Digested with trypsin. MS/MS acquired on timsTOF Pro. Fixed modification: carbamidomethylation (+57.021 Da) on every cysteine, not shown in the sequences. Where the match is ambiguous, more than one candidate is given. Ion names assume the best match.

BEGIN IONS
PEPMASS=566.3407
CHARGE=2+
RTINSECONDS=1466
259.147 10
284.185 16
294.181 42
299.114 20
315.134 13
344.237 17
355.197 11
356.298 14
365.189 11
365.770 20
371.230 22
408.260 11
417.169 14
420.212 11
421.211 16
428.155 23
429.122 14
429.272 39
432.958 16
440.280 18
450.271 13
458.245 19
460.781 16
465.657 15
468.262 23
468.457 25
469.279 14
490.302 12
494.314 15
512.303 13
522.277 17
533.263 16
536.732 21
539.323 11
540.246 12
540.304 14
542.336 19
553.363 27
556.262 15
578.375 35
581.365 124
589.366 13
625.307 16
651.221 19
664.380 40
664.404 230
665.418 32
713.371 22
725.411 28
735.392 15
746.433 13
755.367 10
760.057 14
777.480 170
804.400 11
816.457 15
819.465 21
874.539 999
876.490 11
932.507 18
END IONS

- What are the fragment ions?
  - y_2, 294.181
- y_6, 664.404
- y_7, 777.480
- y_8, 874.539
- y_9²⁺, 494.314
- b_4, 355.197
- b_8, 725.411
- b_5-H2O, 450.271
- LSGL internal, 371.230
- PLSGLL internal, 581.365

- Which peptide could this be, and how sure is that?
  {"SGLPLSGLLFK": 0.99}

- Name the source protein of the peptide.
  Nucleoporin POM152 (POM152, P39685), residues 133 to 143.

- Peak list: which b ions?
  b4 and b8.